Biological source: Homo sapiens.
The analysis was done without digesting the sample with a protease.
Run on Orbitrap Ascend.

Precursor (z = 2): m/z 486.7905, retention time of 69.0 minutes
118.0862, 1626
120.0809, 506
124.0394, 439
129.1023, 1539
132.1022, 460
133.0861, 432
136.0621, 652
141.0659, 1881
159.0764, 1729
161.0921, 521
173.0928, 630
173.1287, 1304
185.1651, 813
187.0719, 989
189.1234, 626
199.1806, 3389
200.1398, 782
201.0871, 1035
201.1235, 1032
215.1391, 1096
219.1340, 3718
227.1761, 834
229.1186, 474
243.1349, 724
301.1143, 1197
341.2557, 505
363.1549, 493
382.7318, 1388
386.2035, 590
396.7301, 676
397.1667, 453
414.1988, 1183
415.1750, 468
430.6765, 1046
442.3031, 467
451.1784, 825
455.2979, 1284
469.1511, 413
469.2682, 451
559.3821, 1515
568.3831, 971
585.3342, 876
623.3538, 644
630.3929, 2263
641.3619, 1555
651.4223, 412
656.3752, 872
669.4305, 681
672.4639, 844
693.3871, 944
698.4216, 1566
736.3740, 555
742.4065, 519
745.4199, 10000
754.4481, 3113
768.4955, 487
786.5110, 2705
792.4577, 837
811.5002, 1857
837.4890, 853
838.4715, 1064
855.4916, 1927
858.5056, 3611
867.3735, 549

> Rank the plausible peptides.
  GENLKVLTV: firm, 99%

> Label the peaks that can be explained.
118.0862 = y1+, 159.0764 = a2+, 187.0719 = b2+, 201.1235 = y2-H2O+, 219.1340 = y2+, 301.1143 = b3+, 341.2557 = int. LKV, 386.2035 = a4+, 414.1988 = b4+, 442.3031 = int. KVLT, 455.2979 = int. NLKV, 559.3821 = y5+, 623.3538 = b6-H2O+, 641.3619 = b6+, 672.4639 = y6+, 754.4481 = b7+, 768.4955 = y7-H2O+, 786.5110 = y7+, 837.4890 = b8-H2O+, 838.4715 = b8-NH3+, 855.4916 = b8+

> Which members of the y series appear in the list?
y1, y2, y5, y6 and y7.